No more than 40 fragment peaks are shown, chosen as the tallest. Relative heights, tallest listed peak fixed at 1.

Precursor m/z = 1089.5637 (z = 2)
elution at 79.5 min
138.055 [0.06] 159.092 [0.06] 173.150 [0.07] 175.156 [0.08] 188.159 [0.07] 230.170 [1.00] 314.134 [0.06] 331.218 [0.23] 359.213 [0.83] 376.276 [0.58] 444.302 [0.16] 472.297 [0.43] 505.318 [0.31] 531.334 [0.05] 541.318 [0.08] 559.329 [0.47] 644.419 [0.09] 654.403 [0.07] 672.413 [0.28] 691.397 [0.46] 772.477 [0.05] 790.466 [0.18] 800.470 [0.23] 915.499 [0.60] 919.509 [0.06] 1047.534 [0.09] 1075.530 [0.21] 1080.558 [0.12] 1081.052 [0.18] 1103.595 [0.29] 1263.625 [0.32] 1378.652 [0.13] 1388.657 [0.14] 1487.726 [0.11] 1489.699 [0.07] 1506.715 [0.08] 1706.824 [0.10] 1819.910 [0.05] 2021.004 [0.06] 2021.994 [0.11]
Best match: (tmt)-EISLQDC(cam)PSEVWEK(tmt)
How sure: secure, 99%
Modifications: a TMT 6/10/11-plex tag on the N-terminus, carbamidomethylation on C7 and a TMT 6/10/11-plex tag on K14
Calculated mass: 2177.1080 Da
Precursor mass error: +2.2 ppm
Explained intensity: 94%
Cleavages seen: 12 of 13
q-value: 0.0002
Protein: Apoptosis inhibitor of macrophage (CD5L, W8VYQ1)
Protein positions: 204-217
Order not fixed by the main ion series: P8-S9
Labelled peaks:
138.055 [0.06](?) 159.092 [0.06](immonium W) 173.150 [0.07](?) 175.156 [0.08](?) 188.159 [0.07](?) 230.170 [1.00](intact tag) 314.134 [0.06](internal PSE) 331.218 [0.23](a1) 359.213 [0.83](b1) 376.276 [0.58](y1) 444.302 [0.16](a2) 472.297 [0.43](b2) 505.318 [0.31](y2) 531.334 [0.05](a3) 541.318 [0.08](b3-H2O) 559.329 [0.47](b3) 644.419 [0.09](a4) 654.403 [0.07](b4-H2O) 672.413 [0.28](b4) 691.397 [0.46](y3) 772.477 [0.05](a5) 790.466 [0.18](y4) 800.470 [0.23](b5) 915.499 [0.60](b6) 919.509 [0.06](y5) 1047.534 [0.09](a7) 1075.530 [0.21](b7) 1080.558 [0.12](prec-H2O++) 1081.052 [0.18](prec-NH3++) 1103.595 [0.29](y7) 1263.625 [0.32](y8) 1378.652 [0.13](y9) 1388.657 [0.14](b10) 1487.726 [0.11](b11) 1489.699 [0.07](?) 1506.715 [0.08](y10) 1706.824 [0.10](y12) 1819.910 [0.05](y13) 2021.004 [0.06](?) 2021.994 [0.11](?)

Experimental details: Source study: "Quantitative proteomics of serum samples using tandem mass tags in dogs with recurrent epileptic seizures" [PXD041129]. The sample was sourced from Canis lupus. Conditions of this sample: material: serum. Protease for the digest: trypsin. Data were collected on Q Exactive.